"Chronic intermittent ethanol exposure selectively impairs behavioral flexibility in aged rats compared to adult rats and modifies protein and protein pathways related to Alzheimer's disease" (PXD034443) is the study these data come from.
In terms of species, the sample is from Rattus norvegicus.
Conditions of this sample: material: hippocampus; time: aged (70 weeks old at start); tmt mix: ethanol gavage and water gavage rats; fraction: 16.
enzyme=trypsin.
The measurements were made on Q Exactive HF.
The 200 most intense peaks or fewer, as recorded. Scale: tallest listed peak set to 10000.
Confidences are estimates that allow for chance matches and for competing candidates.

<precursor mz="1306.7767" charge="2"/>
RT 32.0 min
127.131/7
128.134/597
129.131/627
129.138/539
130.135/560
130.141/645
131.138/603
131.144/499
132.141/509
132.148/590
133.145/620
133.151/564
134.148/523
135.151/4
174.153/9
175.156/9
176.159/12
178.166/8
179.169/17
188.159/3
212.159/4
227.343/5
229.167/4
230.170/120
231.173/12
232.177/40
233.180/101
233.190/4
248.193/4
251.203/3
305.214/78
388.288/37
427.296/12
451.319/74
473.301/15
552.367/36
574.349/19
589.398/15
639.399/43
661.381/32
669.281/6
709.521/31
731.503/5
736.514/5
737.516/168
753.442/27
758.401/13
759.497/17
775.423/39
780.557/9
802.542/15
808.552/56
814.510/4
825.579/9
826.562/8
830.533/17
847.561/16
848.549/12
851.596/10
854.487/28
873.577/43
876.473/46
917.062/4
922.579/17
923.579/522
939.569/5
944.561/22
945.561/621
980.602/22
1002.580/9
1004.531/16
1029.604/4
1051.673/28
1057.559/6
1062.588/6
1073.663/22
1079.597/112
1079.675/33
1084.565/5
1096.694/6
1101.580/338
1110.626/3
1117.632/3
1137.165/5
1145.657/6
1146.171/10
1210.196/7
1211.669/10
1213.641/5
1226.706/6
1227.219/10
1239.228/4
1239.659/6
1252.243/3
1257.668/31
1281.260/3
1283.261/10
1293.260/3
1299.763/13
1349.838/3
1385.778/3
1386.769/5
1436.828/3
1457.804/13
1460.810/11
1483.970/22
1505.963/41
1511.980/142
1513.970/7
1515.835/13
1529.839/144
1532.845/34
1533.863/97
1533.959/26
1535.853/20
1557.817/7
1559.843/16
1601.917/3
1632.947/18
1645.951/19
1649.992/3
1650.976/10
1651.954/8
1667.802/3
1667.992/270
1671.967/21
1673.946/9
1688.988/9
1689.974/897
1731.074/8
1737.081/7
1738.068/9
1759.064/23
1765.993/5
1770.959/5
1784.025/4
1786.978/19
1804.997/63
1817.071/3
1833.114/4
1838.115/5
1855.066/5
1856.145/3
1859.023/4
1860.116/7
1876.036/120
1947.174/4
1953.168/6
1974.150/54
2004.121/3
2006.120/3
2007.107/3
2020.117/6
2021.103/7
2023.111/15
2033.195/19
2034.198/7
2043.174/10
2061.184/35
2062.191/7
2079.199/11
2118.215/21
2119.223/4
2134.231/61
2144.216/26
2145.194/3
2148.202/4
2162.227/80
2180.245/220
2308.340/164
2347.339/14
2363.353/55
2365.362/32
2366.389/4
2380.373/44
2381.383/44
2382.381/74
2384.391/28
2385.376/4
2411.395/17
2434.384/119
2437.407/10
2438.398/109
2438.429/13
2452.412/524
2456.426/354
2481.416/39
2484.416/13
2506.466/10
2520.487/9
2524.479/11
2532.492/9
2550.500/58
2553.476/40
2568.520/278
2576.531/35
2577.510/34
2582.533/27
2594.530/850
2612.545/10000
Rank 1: (tmtpro)-K(tmtpro)ADGVK(tmtpro)PQTNSTK(tmtpro) with a sodium ion in place of a proton (+21.982 Da) (unlocalised)
Est. probability: 0.40
Other contenders: other, 0.60
Measured neutral mass: 2611.539 Da
Peak labels:
y1 451.32
y2 552.37
y3 639.40
y4 753.44
y5 854.49
y7 1079.60
y10 1667.99
y11 1805.00
y12 1876.04
b1 737.52
b2 808.55
b3 945.56
b4 1002.58
b6 1533.96
b8 1759.06
b9 1860.12
b10 1974.15
b11 2061.18
b12 2162.23
y10-H2O 1649.99
y10-NH3 1650.98
y11-H2O 1786.98
y12-NH3 1859.02
b11-H2O 2043.17
b12-H2O 2144.22
a1 709.52
a2 780.56
a6 1505.96
a8 1731.07
a11 2033.20
a12 2134.23
prec 2612.55
intact tag 305.21
reporter 127.13
reporter 128.13
reporter 129.13
reporter 129.14
reporter 130.14
reporter 130.14
reporter 131.14
reporter 131.14
reporter 132.14
reporter 132.15
reporter 133.15
reporter 133.15
reporter 134.15
reporter 135.15
a11 13C 2034.20
b11 13C 2062.19